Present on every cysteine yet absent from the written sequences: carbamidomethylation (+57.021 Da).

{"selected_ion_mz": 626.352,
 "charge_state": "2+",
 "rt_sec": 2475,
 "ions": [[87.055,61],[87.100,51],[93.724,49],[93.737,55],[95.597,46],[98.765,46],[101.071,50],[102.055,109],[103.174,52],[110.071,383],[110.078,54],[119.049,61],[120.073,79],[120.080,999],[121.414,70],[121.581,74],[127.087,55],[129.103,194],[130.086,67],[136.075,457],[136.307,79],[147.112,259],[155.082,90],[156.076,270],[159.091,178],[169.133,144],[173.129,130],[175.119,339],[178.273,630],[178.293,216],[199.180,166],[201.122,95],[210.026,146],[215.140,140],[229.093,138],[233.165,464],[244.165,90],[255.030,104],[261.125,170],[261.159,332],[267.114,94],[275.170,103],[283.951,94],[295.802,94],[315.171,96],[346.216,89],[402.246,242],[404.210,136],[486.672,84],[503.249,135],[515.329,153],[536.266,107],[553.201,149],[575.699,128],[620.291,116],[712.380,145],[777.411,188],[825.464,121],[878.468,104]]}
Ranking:
1. LFLTPYIEAGK 0.90
PTMs: none
Chemical formula: C61H94N12O16
Bond coverage: 5 of 10
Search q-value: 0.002
Precursor neutral mass: 1250.689 Da
Marked peaks:
ion	m/z
y1	147.112
y3	275.170
y4	404.210
y7	777.411
b2	261.159
y1-H2O	129.103
y1-NH3	130.086
a2	233.165
internal PYIE	503.249
immonium E	102.055
immonium F	120.080
immonium Y	136.075

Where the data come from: The biological material was derived from Homo sapiens. The protein sample was treated with trypsin for digestion. Fragmentation was carried out by HCD, with Thermo Orbitrap Fusion Lumos Tribrid as the instrument.